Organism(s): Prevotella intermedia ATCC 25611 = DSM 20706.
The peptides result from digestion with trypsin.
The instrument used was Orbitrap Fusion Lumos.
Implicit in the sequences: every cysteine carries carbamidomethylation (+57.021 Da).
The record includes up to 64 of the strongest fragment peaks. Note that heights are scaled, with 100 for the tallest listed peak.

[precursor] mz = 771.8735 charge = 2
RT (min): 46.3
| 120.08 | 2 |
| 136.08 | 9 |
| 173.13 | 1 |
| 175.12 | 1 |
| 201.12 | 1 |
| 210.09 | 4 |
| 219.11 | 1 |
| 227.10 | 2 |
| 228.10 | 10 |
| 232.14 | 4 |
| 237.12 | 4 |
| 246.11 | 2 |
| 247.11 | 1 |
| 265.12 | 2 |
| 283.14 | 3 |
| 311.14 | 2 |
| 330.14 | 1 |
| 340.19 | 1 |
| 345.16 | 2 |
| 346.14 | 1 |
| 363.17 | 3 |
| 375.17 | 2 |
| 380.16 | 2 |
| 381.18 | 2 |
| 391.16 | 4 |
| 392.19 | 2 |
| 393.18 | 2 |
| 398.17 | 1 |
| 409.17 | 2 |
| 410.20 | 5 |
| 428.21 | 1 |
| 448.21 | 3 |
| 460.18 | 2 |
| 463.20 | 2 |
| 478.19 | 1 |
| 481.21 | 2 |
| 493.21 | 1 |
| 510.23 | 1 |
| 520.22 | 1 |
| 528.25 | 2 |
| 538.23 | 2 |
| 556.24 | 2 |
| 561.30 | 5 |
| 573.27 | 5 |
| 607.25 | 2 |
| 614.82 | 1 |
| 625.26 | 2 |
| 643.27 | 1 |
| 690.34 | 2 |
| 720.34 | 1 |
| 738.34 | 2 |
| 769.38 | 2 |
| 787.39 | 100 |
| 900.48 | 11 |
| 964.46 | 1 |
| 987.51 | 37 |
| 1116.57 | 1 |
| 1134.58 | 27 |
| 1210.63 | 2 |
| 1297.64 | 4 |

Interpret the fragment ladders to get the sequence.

A precursor at m/z 771.8735 with charge 2+ means a neutral mass of 1541.732 Da.

y ladder from the C-terminus, baseline water + proton = 19.018:
y1 175.12: +156.10 = R
y2 232.14: +57.02 = G
y4 448.21: +216.07 = tentatively D + T, or E + S, order unknown
y5 561.30: +113.09 = L/I
y6 690.34: +129.04 = E
y7 787.39: +97.05 = P
y8 900.48: +113.09 = L/I
y9 987.51: +87.03 = S
y10 1134.58: +147.07 = F
y11 1297.64: +163.06 = Y
Subtracting the last y ion from MH+: 245.10 = tentatively M + N, order unknown

b series | from N-terminus | start H+ (1.007):
b(n) 246.11: +245.10 = tentatively M + N, order unknown
b(n) 409.17: +163.06 = Y
b(n) 556.24: +147.07 = F
b(n) 643.27: +87.03 = S

Result: <245.10>YFSLPEL<216.07>GR, incomplete where a mass is shown. Read L as L or I.

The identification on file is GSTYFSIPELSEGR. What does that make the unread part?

The gap of 245.10 is GST, calculated 245.101.
The gap of 216.07 is SE, calculated 216.075.
Total: 1541.736 Da calculated, 1541.732 Da from the precursor.

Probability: 0.99
Labelled peaks: 120.08 imm. F; 136.08 imm. Y; 173.13 int. SI-CO; 175.12 y1; 201.12 int. SI; 227.10 int. PE; 228.10 b3-H2O; 232.14 y2; 237.12 int. TY-CO; 246.11 b3; 247.11 int. TY-H2O; 265.12 int. TY; 283.14 int. YF-CO; 311.14 int. YF; 340.19 int. IPE; 380.16 int. YFS-H2O; 381.18 a4; 391.16 b4-H2O; 398.17 int. YFS; 409.17 b4; 448.21 y4; 528.25 a5; 538.23 b5-H2O; 556.24 b5; 561.30 y5; 625.26 b6-H2O; 643.27 b6; 690.34 y6; 738.34 b7-H2O; 769.38 y7-H2O; 787.39 y7; 900.48 y8; 987.51 y9; 1116.57 y10-H2O; 1134.58 y10; 1297.64 y11